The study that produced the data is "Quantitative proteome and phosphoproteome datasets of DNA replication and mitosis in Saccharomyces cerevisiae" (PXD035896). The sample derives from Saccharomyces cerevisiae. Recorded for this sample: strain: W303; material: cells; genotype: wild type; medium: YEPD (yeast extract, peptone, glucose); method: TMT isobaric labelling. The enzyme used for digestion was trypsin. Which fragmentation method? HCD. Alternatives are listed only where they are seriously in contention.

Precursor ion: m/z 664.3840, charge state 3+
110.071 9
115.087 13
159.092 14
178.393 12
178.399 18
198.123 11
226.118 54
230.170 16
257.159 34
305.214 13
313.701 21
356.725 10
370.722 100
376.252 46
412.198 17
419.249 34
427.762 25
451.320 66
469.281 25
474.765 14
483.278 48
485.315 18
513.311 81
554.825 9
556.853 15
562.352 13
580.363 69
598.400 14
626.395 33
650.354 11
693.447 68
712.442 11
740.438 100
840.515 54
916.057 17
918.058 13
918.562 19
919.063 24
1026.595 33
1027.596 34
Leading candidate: [TMTpro]-AHLNPQWFLEK[TMTpro]
Est. probability: 99%
Could also be: none
PTMs: a TMTpro tag on the N-terminus and a TMTpro tag on K11
Elemental formula: C82[13C]14H145N19[15N]4O22
Monoisotopic mass: 1990.1286 Da
Backbone bonds with an ion: 10 of 10
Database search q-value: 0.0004
Protein: Large ribosomal subunit protein uL15m (MRPL10, P36520)
Location: 222-232
Organism: Saccharomyces cerevisiae
Measured neutral mass: 1990.130 Da
Order taken from the database: none
Annotation:
451.320 y1
580.363 y2
693.447 y3
840.515 y4
1026.595 y5
376.252 b1
513.311 b2
257.159 b2^2
626.395 b3
313.701 b3^2
740.438 b4
370.722 b4^2
419.249 b5^2
483.278 b6^2
562.352 y2-18
474.765 b6-17^2
485.315 a2
598.400 a3
712.442 a4
198.123 internal-PQ-28
226.118 internal-PQ
412.198 internal-PQW
110.071 imm(H)
159.092 imm(W)
305.214 cleaved tag
1027.596 y5 M+1